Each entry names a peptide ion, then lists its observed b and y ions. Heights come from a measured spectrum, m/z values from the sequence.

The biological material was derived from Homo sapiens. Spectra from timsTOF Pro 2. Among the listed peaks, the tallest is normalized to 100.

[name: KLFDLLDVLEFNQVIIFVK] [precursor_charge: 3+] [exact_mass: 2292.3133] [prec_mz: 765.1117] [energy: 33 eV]
393.250 / 43 = y3, 480.797 / 100 = y8(2+), 506.334 / 35 = y4, 619.418 / 14 = y5, 718.486 / 33 = y6, 730.450 / 14 = b6, 944.545 / 14 = b8, 960.588 / 16 = y8
1057.629 / 14 = b9

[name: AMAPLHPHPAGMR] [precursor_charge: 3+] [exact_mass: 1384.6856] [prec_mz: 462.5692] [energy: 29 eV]
334.668 / 45 = y6(2+), 363.181 / 38 = y3, 383.195 / 25 = y7(2+), 434.218 / 62 = y4, 451.724 / 35 = y8(2+), 508.266 / 19 = y9(2+), 531.271 / 82 = y5, 556.793 / 69 = y10(2+)
592.311 / 52 = y11(2+), 621.318 / 34 = b6, 668.330 / 53 = y6, 765.382 / 100 = y7, 902.441 / 10 = y8, 1015.525 / 17 = y9, 1112.578 / 27 = y10

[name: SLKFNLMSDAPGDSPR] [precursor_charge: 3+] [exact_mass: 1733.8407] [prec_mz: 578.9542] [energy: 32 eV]
314.656 / 75 = y6(2+), 359.204 / 64 = y3, 531.252 / 100 = y5, 590.330 / 47 = b5, 628.305 / 64 = y6, 699.342 / 75 = y7, 703.414 / 35 = b6, 814.369 / 61 = y8
834.454 / 39 = b7, 901.401 / 15 = y9

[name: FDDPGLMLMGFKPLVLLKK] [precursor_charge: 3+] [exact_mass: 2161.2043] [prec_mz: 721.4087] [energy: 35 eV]
263.103 / 7 = b2, 275.208 / 76 = y2, 378.130 / 100 = b3, 388.292 / 30 = y3, 469.842 / 31 = y8(2+), 475.182 / 17 = b4, 501.376 / 14 = y4, 532.204 / 29 = b5
571.887 / 37 = y10(2+), 600.444 / 32 = y5, 637.407 / 15 = y11(2+), 645.288 / 7 = b6, 693.949 / 63 = y12(2+), 713.528 / 16 = y6, 759.469 / 14 = y13(2+), 781.891 / 44 = b14(2+)
810.581 / 25 = y7, 816.011 / 53 = y14(2+), 831.425 / 8 = b15(2+), 844.522 / 21 = y15(2+), 889.412 / 32 = b8, 893.048 / 88 = y16(2+), 938.676 / 29 = y8, 950.562 / 38 = y17(2+)
1008.075 / 55 = y18(2+), 1008.557 / 8 = b18(2+), 1085.745 / 35 = y9, 1142.766 / 27 = y10, 1273.807 / 9 = y11, 1386.891 / 19 = y12, 1517.931 / 16 = y13, 1631.015 / 7 = y14